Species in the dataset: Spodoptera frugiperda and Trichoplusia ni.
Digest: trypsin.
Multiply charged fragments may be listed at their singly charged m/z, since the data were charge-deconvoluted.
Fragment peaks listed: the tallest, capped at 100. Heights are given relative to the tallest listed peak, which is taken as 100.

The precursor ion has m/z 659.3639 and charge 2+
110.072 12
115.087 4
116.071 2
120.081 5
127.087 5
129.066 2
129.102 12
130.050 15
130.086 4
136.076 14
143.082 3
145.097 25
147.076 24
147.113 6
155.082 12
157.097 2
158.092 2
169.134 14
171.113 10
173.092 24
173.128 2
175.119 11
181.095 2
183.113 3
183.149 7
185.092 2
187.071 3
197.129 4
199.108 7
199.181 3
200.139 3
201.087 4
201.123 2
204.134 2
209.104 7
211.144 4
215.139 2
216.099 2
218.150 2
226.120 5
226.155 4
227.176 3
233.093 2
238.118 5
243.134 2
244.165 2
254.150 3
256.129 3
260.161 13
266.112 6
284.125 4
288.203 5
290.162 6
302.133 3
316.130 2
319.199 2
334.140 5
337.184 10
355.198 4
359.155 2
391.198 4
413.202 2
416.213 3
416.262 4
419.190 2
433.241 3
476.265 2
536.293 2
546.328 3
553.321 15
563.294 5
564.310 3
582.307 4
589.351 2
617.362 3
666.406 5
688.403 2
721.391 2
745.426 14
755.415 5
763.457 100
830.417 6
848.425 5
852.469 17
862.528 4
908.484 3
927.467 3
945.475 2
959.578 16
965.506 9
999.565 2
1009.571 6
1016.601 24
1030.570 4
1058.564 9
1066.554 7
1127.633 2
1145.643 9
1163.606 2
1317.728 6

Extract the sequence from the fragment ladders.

Precursor: m/z 659.3639; charge: 2+; neutral mass: 1316.713 Da.

y series, C-terminal end first, starting from the mass of water plus a proton (19.018):
y1 175.119: +156.101 = R
y2 288.203: +113.084 = L/I
y3 416.262: +128.059 = Q
y4 553.321: +137.059 = H
y5 666.406: +113.085 = L/I
y6 763.457: +97.051 = P
y7 862.528: +99.071 = V
y8 959.578: +97.050 = P
y9 1016.601: +57.023 = G
y10 1145.643: +129.042 = E
The whole peptide (MH+) lies 172.08 above the last y ion, matching a gap that could be A + T

From a start of one proton (1.007), the b ions read from the N-terminal end:
b2 173.092: +172.085 = a gap that could be A + T
b3 302.133: +129.041 = E
b4 359.155: +57.022 = G

Sequence with mass gaps: [172.085]EGPVPLHQLR. Leu and Ile weigh the same, so both are written L.

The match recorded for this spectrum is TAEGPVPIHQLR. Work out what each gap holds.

Gap 172.085 -> TA (172.085)
The whole peptide comes to 1316.720 Da, against 1316.713 measured.

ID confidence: 0.90
Ion assignments:
immonium H	110.072
a2	145.097
b2-H2O	155.082
y1-NH3	158.092
internal-PV-CO	169.134
b2	173.092
y1	175.119
internal-PI-CO	183.149
internal-EG	187.071
internal-PV	197.129
internal-AE	201.087
internal-PI	211.144
internal-GPV	254.150
b3-H2O	284.125
y2	288.203
b3	302.133
b4	359.155
y3	416.262
internal-PIHQ	476.265
y4-NH3	536.293
y4	553.321
y5	666.406
y6	763.457
y7	862.528
y8	959.578
y9-NH3	999.565
y9	1016.601
y10-H2O	1127.633
y10	1145.643
prec	1317.728